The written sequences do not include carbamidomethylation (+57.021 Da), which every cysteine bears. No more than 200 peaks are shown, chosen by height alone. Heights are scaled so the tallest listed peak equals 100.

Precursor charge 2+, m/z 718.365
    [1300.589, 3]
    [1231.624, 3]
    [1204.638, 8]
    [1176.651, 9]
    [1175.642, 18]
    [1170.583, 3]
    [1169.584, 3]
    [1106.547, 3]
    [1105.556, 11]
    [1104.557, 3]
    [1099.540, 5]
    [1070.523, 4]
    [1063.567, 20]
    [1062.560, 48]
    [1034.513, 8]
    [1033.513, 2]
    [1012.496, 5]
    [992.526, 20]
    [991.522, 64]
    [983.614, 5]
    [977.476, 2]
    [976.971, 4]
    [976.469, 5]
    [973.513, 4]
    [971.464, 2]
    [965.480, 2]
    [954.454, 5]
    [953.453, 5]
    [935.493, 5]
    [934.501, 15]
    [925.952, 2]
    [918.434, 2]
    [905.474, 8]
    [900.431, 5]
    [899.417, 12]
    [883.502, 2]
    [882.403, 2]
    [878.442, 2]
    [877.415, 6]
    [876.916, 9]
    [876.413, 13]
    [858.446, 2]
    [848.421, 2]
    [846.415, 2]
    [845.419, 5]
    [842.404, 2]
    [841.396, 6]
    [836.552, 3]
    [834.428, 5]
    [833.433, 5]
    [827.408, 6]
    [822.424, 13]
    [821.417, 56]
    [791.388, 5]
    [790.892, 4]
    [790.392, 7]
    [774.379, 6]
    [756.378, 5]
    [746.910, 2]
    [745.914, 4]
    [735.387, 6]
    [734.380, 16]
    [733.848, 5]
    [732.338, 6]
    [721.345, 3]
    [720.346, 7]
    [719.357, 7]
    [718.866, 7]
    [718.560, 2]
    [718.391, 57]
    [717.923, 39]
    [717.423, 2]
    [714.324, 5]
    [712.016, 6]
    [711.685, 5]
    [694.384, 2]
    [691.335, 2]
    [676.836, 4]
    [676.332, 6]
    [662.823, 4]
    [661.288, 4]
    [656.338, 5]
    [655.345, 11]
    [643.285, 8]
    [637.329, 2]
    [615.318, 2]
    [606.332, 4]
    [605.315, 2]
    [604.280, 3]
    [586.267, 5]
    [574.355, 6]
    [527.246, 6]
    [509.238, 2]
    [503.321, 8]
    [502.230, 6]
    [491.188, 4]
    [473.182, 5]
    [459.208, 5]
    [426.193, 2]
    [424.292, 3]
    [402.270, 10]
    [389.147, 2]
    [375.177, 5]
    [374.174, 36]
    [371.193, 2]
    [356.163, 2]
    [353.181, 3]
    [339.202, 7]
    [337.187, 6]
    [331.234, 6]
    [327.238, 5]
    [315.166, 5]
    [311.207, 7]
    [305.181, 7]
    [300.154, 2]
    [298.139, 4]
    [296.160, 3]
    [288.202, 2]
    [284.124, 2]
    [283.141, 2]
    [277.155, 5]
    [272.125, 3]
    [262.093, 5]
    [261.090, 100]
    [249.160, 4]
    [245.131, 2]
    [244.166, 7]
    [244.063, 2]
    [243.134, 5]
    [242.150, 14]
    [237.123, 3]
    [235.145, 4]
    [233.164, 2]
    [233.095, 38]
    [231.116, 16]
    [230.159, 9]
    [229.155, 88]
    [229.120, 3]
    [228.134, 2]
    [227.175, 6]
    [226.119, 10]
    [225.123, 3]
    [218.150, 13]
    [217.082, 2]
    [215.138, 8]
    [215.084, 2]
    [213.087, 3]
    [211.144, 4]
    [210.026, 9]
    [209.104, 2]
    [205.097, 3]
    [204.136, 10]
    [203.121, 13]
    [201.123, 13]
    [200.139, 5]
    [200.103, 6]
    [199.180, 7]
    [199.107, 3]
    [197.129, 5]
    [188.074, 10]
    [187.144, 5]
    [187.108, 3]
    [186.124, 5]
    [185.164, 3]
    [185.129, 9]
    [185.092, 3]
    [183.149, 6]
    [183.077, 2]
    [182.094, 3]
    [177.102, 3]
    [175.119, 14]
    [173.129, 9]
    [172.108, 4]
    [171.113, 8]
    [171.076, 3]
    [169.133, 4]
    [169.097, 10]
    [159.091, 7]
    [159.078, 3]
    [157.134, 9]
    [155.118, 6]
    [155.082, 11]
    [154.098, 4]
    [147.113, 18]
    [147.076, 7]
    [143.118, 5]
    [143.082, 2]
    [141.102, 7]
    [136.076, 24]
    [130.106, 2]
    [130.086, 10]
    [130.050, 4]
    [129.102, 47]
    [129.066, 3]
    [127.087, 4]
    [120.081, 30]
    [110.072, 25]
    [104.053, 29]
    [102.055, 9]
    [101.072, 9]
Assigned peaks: 147.11 y1, 218.15 y2, 331.23 y3, 402.27 y4, 503.32 y5, 574.36 y6, 734.38 y7, 821.42 y8, 934.50 y9, 991.52 y10, 1062.56 y11, 1175.64 y12, 261.09 b2, 374.17 b3, 502.23 b5, 615.32 b6, 129.10 y1-18, 130.09 y1-17, 200.14 y2-18, 201.12 y2-17, 973.51 y10-18, 356.16 b3-18, 233.10 a2, 101.07 AG-28 internal, 129.07 AG internal, 143.12 GL-28 internal, 157.13 LA-28 internal, 171.11 GL internal, 185.13 LA internal, 215.14 EL-28 internal, 225.12 EL-18 internal, 242.15 LAG internal, 243.13 EL internal, 371.19 ELAG internal, 102.06 imm. E, 104.05 imm. M, 130.11 y1-18 isotope, 262.09 b2 isotope, 375.18 b3 isotope, 735.39 y7 isotope, 822.42 y8 isotope, 992.53 y10 isotope, 1063.57 y11 isotope, 1176.65 y12 isotope
Sequence: MELAGLSCATAIAK
Confidence: firm, 99%
Monoisotopic mass: 1434.7211 Da
Matched intensity: 43%
Bonds covered: 12 of 13
Protein match: NAD(P)H-hydrate epimerase (NAXE, Q8NCW5)
Precursor neutral mass: 1434.715 Da

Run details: Origin (species): Homo sapiens. Sample details: material: lung tissue; clinical group: lung adenocarcinoma tumor; method: nanoLC-MS/MS, Q Exactive Plus, data-dependent, label-free. Precursors were fragmented using HCD.